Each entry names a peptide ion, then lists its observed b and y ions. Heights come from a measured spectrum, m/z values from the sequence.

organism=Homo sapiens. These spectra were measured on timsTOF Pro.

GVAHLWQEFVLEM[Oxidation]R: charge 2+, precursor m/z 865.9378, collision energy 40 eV
[365.193, 84.5%] "b4"
[451.197, 64.8%] "y3"
[478.277, 95.8%] "b5"
[564.281, 35.2%] "y4"
[663.349, 64.8%] "y5"
[664.357, 77.4%] "b6"
[792.415, 71.8%] "b7"
[810.418, 100.0%] "y6"
[939.460, 74.7%] "y7"
[1067.519, 40.8%] "y8"
[1068.526, 94.4%] "b9"
[1253.598, 77.4%] "y9"

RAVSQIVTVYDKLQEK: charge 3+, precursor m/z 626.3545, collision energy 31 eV
[276.155, 19.5%] "y2"
[323.200, 17.9%] "y5++"
[327.214, 2.5%] "b3"
[328.198, 23.8%] "b6++"
[377.732, 14.5%] "b7++"
[380.714, 31.2%] "y6++"
[404.214, 19.9%] "y3"
[414.246, 15.8%] "b4"
[428.256, 39.4%] "b8++"
[462.245, 25.1%] "y7++"
[477.790, 21.7%] "b9++"
[511.779, 10.4%] "y8++"
[517.298, 17.9%] "y4"
[542.305, 100.0%] "b5"
[559.322, 12.0%] "b10++"
[562.303, 35.5%] "y9++"
[611.838, 9.3%] "y10++"
[645.393, 18.1%] "y5"
[655.389, 47.5%] "b6"
[668.380, 12.0%] "y11++"
[737.425, 8.6%] "b13++"
[754.457, 50.7%] "b7"
[760.420, 30.5%] "y6"
[801.454, 9.7%] "b14++"
[855.505, 18.8%] "b8"
[865.975, 15.4%] "b15++"
[923.483, 42.1%] "y7"
[954.573, 12.7%] "b9"
[1022.552, 10.0%] "y8"
[1117.636, 2.3%] "b10"
[1123.599, 28.5%] "y9"
[1222.668, 12.4%] "y10"
[1232.663, 17.4%] "b11"

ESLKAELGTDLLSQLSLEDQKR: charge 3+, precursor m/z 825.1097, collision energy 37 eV
[330.166, 28.2%] "b3"
[338.175, 30.2%] "y5++"
[394.717, 44.3%] "y6++"
[431.272, 33.5%] "y3"
[438.233, 35.6%] "y7++"
[458.261, 47.0%] "b4"
[465.251, 53.0%] "b9++"
[494.775, 39.6%] "y8++"
[522.764, 69.8%] "b10++"
[529.298, 15.4%] "b5"
[546.299, 76.5%] "y4"
[579.306, 31.5%] "b11++"
[602.320, 35.6%] "y10++"
[635.848, 33.5%] "b12++"
[658.341, 32.2%] "b6"
[658.862, 64.5%] "y11++"
[675.342, 69.1%] "y5"
[679.364, 40.3%] "b13++"
[715.404, 6.7%] "y12++"
[771.425, 40.9%] "b7"
[788.426, 28.2%] "y6"
[799.935, 35.6%] "b15++"
[823.441, 15.4%] "y14++"
[828.446, 83.2%] "b8"
[843.451, 34.9%] "b16++"
[851.952, 32.9%] "y15++"
[875.458, 74.5%] "y7"
[908.494, 62.4%] "y16++"
[964.515, 55.7%] "b18++"
[973.015, 38.3%] "y17++"
[988.542, 56.4%] "y8"
[1008.534, 100.0%] "y18++"
[1022.028, 65.1%] "b19++"
[1044.521, 48.3%] "b10"
[1072.582, 42.3%] "y19++"
[1116.601, 15.4%] "y9"
[1150.105, 47.0%] "b21++"
[1157.605, 36.2%] "b11"
[1203.633, 39.6%] "y10"
[1316.717, 42.9%] "y11"
[1357.721, 16.1%] "b13"
[1544.828, 18.8%] "y13"

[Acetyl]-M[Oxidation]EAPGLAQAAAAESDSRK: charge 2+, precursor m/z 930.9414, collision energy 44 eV
[319.096, 100.0%] "b2"
[390.133, 61.9%] "b3"
[390.246, 61.9%] "y3"
[487.186, 21.7%] "b4"
[544.207, 27.8%] "b5"
[657.291, 73.2%] "b6"
[721.348, 63.9%] "y6"
[792.385, 33.0%] "y7"
[863.422, 46.4%] "y8"
[927.424, 22.7%] "b9"
[934.459, 36.1%] "y9"
[1005.496, 10.3%] "y10"
[1133.555, 33.0%] "y11"
[1204.592, 11.3%] "y12"
[1471.750, 40.2%] "y15"
[1671.830, 74.2%] "y17"

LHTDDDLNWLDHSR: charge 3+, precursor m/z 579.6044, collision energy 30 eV
[251.150, 11.0%] "b2"
[257.622, 10.2%] "y4++"
[262.151, 14.4%] "y2"
[314.164, 10.2%] "y5++"
[349.143, 17.2%] "b6++"
[352.198, 9.5%] "b3"
[399.210, 42.7%] "y3"
[407.204, 8.0%] "y6++"
[464.225, 13.2%] "y7++"
[467.225, 8.3%] "b4"
[514.237, 100.0%] "y4"
[520.767, 1.7%] "y8++"
[555.746, 6.7%] "b9++"
[582.252, 11.2%] "b5"
[627.321, 50.6%] "y5"
[635.794, 18.0%] "y10++"
[693.308, 8.9%] "y11++"
[697.279, 30.1%] "b6"
[743.831, 24.4%] "y12++"
[781.847, 9.5%] "b13++"
[810.363, 14.9%] "b7"
[812.361, 5.5%] "y13++"
[813.400, 45.2%] "y6"
[924.406, 15.7%] "b8"
[927.443, 16.9%] "y7"
[1110.485, 7.3%] "b9"
[1155.554, 8.5%] "y9"
[1270.581, 5.0%] "y10"

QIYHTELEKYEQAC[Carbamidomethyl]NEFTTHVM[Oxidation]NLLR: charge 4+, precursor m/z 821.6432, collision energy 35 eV
[405.213, 9.9%] "b3"
[449.750, 52.5%] "y7++"
[624.332, 100.0%] "y10++"
[662.365, 24.8%] "y5"
[745.875, 86.1%] "y12++"
[761.434, 21.8%] "y6"
[817.396, 26.7%] "b13++"
[925.438, 10.9%] "y15++"
[954.433, 59.4%] "b15++"
[1142.584, 22.8%] "b9"

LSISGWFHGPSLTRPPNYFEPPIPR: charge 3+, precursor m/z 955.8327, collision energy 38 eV
[385.256, 14.9%] "y3"
[579.361, 85.2%] "y5"
[708.404, 28.7%] "y6"
[770.407, 58.4%] "b14++"
[791.409, 36.6%] "b7"
[792.420, 61.4%] "y13++"
[818.933, 47.5%] "b15++"
[928.468, 43.6%] "b8"
[941.005, 77.2%] "y16++"
[969.515, 100.0%] "y17++"
[985.489, 49.5%] "b9"
[1038.045, 50.5%] "y18++"
[1144.068, 21.8%] "b20++"
[1204.619, 23.8%] "y20++"
[1539.807, 61.4%] "b14"

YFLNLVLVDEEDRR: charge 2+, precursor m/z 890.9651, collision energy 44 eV
[311.139, 29.1%] "b2"
[331.220, 100.0%] "y2"
[424.223, 54.7%] "b3"
[446.247, 35.2%] "y3"
[538.266, 24.6%] "b4"
[575.290, 27.4%] "y4"
[651.350, 19.0%] "b5"
[704.332, 57.0%] "y5"
[750.419, 83.3%] "b6"
[819.359, 16.2%] "y6"
[863.503, 20.7%] "b7"
[918.428, 18.4%] "y7"
[962.571, 5.6%] "b8"
[1031.512, 12.3%] "y8"
[1077.598, 17.3%] "b9"
[1130.580, 35.7%] "y9"
[1206.641, 11.7%] "b10"
[1243.664, 26.8%] "y10"
[1335.683, 15.1%] "b11"
[1450.710, 6.1%] "b12"

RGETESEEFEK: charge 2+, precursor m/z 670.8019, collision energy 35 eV
[276.155, 42.7%] "y2"
[343.172, 73.5%] "b3"
[423.224, 66.7%] "y3"
[444.220, 47.9%] "b4"
[552.266, 41.0%] "y4"
[573.263, 100.0%] "b5"
[660.295, 41.9%] "b6"
[768.341, 38.5%] "y6"
[789.337, 18.8%] "b7"
[918.380, 68.4%] "b8"
[1065.448, 37.6%] "b9"
[1194.491, 49.6%] "b10"

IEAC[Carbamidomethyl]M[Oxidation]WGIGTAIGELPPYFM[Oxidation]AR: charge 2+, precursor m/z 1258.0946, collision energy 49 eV
[393.191, 46.4%] "y3"
[540.260, 25.0%] "y4"
[621.237, 94.6%] "b5"
[807.316, 92.9%] "b6"
[897.429, 55.4%] "y7"
[1010.513, 80.4%] "y8"
[1135.491, 100.0%] "b10"
[1139.555, 80.4%] "y9"
[1196.577, 62.5%] "y10"
[1206.528, 83.9%] "b11"
[1319.612, 23.2%] "b12"

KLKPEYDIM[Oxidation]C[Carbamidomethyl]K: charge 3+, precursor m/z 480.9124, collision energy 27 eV
[242.186, 100.0%] "b2"
[307.143, 68.8%] "y2"
[370.281, 26.9%] "b3"
[437.737, 76.4%] "b7++"
[454.179, 60.2%] "y3"
[494.279, 41.9%] "b8++"
[536.228, 16.1%] "y8++"
[567.263, 60.2%] "y4"
[600.275, 68.8%] "y9++"
[682.290, 73.1%] "y5"
[759.440, 25.8%] "b6"
[845.353, 28.0%] "y6"
[874.467, 23.7%] "b7"
[987.551, 37.6%] "b8"
[1071.448, 78.5%] "y8"

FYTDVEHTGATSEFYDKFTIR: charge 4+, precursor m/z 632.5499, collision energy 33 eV
[389.251, 64.4%] "y3"
[536.319, 87.7%] "y4"
[545.290, 100.0%] "y8++"
[653.327, 84.9%] "y10++"
[664.414, 35.6%] "y5"
[703.851, 31.5%] "y11++"
[739.370, 87.7%] "y12++"
[767.880, 64.4%] "y13++"
[779.441, 63.0%] "y6"
[942.504, 65.8%] "y7"
[1089.573, 90.4%] "y8"

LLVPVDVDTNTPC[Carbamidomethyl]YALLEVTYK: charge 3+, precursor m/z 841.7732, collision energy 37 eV
[227.175, 98.4%] "b2"
[310.176, 38.9%] "y2"
[326.244, 48.1%] "b3"
[411.224, 44.3%] "y3"
[423.297, 18.9%] "b4"
[510.292, 74.1%] "y4"
[522.365, 34.6%] "b5"
[630.321, 57.3%] "y10++"
[637.392, 14.6%] "b6"
[639.335, 44.9%] "y5"
[678.847, 100.0%] "y11++"
[729.371, 38.9%] "y12++"
[736.460, 22.7%] "b7"
[752.419, 61.1%] "y6"
[851.487, 17.3%] "b8"
[865.503, 61.6%] "y7"
[936.540, 29.7%] "y8"
[943.964, 27.6%] "y16++"
[952.535, 14.6%] "b9"
[1001.477, 41.1%] "y17++"
[1066.578, 18.4%] "b10"
[1099.538, 22.7%] "y19++"
[1099.603, 28.1%] "y9"
[1167.626, 16.8%] "b11"
[1356.687, 11.4%] "y11"
[1424.709, 12.4%] "b13"

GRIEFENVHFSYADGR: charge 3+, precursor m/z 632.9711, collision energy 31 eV
[214.130, 4.6%] "b2"
[232.140, 80.1%] "y2"
[347.167, 16.3%] "y3"
[418.204, 30.0%] "y4"
[456.257, 27.4%] "b4"
[473.243, 8.1%] "b8++"
[476.717, 77.8%] "y8++"
[526.251, 26.7%] "y9++"
[541.773, 100.0%] "b9++"
[581.268, 49.2%] "y5"
[583.273, 29.6%] "y10++"
[603.325, 12.1%] "b5"
[615.307, 33.2%] "b10++"
[647.794, 24.4%] "y11++"
[658.823, 43.3%] "b11++"
[668.300, 70.7%] "y6"
[721.328, 40.7%] "y12++"
[732.367, 27.0%] "b6"
[775.873, 18.9%] "b13++"
[785.850, 12.7%] "y13++"
[815.368, 34.2%] "y7"
[833.386, 26.4%] "b14++"
[842.392, 21.5%] "y14++"
[846.410, 39.7%] "b7"
[861.897, 17.3%] "b15++"
[945.479, 40.4%] "b8"
[952.427, 24.1%] "y8"
[1051.496, 21.5%] "y9"
[1082.538, 15.0%] "b9"